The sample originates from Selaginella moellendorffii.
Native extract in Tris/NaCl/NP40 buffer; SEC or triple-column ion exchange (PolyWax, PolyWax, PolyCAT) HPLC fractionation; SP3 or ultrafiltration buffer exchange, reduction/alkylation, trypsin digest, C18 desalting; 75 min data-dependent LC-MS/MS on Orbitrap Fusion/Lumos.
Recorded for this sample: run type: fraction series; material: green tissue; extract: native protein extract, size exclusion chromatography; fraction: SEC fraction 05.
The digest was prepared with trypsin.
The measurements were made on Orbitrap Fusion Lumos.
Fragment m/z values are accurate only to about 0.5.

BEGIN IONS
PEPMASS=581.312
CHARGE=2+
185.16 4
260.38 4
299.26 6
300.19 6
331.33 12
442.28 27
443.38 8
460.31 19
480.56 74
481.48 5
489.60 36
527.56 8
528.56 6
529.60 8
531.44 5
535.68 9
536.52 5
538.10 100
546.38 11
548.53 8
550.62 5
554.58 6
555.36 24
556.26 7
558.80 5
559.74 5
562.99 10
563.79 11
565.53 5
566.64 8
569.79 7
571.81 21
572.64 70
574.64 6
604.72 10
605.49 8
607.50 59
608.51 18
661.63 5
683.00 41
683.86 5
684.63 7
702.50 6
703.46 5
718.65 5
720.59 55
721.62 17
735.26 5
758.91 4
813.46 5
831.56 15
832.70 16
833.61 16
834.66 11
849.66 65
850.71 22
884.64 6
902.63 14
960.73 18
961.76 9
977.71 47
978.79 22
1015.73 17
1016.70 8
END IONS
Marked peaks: y2 +LK (260.38); y3 +A (331.33); y4 +E (460.31); y5 +F (607.50); y6 +I (720.59); y7 +E (849.66); y8 +Q (977.71); y8(2+) (489.60); y9(2+) +P (538.10); b2 +SP (185.16); b4 +QE (442.28); b5 +I (555.36); b7 +FE (831.56); b8 +A (902.63); b9 +L (1015.73); y8-NH3 (960.73); y8-H2O(2+) (480.56); b6-H2O (684.63); b7-H2O (813.46); b8-H2O (884.64); precursor-H2O(2+) (572.64); b4+i (443.38); b5+i (556.26); y5+i (608.51); y6+i (721.62); y7+i (850.71); y8-NH3+i (961.76); y8+i (978.79); b9+i (1016.70)
Suggested sequence: SPQEIFEALK
Match confidence: 99%
Mods: none; Neutral mass: 1160.609 Da